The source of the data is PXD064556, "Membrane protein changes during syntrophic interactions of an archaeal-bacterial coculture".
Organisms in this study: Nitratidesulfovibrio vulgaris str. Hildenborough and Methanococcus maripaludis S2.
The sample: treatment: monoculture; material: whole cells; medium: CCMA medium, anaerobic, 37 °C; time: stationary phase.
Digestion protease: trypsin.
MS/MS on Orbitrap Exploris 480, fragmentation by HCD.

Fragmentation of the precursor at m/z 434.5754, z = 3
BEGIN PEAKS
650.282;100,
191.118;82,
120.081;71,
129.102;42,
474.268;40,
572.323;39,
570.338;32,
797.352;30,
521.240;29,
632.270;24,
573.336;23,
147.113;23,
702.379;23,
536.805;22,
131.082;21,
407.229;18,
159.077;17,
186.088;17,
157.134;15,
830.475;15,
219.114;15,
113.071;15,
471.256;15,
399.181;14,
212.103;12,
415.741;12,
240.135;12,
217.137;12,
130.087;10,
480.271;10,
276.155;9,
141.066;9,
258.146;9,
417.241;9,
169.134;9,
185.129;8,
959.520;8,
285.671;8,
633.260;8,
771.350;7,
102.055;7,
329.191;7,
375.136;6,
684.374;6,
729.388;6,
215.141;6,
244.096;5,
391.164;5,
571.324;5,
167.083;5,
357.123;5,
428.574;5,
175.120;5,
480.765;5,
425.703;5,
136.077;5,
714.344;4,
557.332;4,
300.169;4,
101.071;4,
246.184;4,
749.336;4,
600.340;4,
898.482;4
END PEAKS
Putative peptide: GTALEKEVGGNVK (0.99)
PTMs: none
Elemental formula: C55H96N16O20
Precursor error: +4.4 ppm
Share of listed intensity explained: 37%
Cleavages seen: 9 of 12
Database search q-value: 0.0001
Source protein: Rubrerythrin (MMP1136, Q6LY55)
Residues: 14-26
Species: Methanococcus maripaludis
Precursor neutral mass: 1300.704 Da
Peak assignments:
147.113,y1
246.184,y2
474.268,y5
573.336,y6
702.379,y7
830.475,y8
415.741,y8 2+
959.520,y9
536.805,y10 2+
572.323,y11 2+
159.077,b2
600.340,b6
129.102,y1-H2O
130.087,y1-NH3
684.374,y7-H2O
407.229,y8-NH3 2+
471.256,y9-H2O 2+
141.066,b2-H2O
212.103,b3-H2O
131.082,a2
428.574,precursor-H2O 3+
102.055,immonium E